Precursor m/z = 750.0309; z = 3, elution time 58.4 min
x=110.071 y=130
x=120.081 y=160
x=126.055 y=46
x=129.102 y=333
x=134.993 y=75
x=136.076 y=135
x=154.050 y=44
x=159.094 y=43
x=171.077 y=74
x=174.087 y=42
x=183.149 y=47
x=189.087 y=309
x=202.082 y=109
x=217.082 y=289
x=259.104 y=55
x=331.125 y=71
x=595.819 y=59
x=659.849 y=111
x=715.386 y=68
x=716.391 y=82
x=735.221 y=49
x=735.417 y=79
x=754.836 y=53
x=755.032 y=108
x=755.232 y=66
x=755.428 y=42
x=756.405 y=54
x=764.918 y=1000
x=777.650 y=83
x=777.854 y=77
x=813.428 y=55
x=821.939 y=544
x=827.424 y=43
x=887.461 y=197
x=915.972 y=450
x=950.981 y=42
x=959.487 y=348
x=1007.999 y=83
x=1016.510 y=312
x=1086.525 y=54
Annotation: 595.819 (y10(2+)), 659.849 (y11(2+) +Q), 716.391 (y12(2+) +I), 764.918 (y13(2+) +P), 821.939 (y14(2+) +N), 887.461 (y15(2+) +M), 915.972 (y16(2+) +G), 959.487 (y17(2+) +S), 1016.510 (y18(2+) +N), 217.082 (b2 +SE), 331.125 (b3 +N), 756.405 (y13-17(2+)), 813.428 (y14-17(2+)), 950.981 (y17-17(2+)), 1007.999 (y18-17(2+)), 189.087 (a2), 174.087 (int NS-28), 202.082 (int NS), 259.104 (int NSG)
Interpretation: SENSGMNPIQTMTEVRARQV
ID confidence: 90%
Modifications: none
Monoisotopic mass: 2247.0736 Da
Precursor error: -1.2 ppm
Explained intensity: 70%
Cleavages seen: 9 of 19
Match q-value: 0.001
From protein: T-complex protein 1 subunit epsilon (CCT5, P48643)
Location: 463-482
Order taken from the database: S1-E2, T11-V20

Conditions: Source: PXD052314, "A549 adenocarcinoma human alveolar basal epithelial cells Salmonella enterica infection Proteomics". Organisms in this study: Escherichia coli and Homo sapiens. Sample conditions: strain: A549; material: cells. No protease digestion was performed before the peptides were measured. Fragment spectra were generated by HCD and measured on Orbitrap Exploris 480.